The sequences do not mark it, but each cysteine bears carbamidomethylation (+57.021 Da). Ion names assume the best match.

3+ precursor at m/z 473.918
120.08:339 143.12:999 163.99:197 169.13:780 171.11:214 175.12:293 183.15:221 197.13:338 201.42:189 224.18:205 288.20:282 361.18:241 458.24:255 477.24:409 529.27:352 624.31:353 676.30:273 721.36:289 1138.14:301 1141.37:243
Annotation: 120.08 = imm(F) | 143.12 = a2 | 169.13 = internal PV-CO | 171.11 = b2 | 175.12 = y1 | 197.13 = internal PV | 361.18 = y6²⁺ | 477.24 = y4 | 529.27 = internal PVFNA | 624.31 = y5 | 721.36 = y6
Likeliest peptide: GIPVFNAPFSNTR
P(correct): 90%
Alternatives: none in contention
Mods: none
Molecular formula: C65H98N18O18
Theoretical neutral mass: 1418.7306 Da
Bonds covered: 5 of 12
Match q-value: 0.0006
Protein: D-3-phosphoglycerate dehydrogenase (serA, P0A9T2)
Residues: 98-110
Observed mass: 1418.732 Da
Order not fixed by the main ion series: G1-I2, P3-A7, S10-T12

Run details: The study covers Escherichia coli and Bacillus subtilis subsp. subtilis 6051-HGW. The sample: strain: K12; material: cells; medium: M9 minimal medium with glucose; treatment: glucose-2-13C labeling; dose: 0% 13C2 glucose (natural abundance). Proteins were subjected to digestion with trypsin. Instrument used: Q Exactive Plus. Fragmentation used: HCD.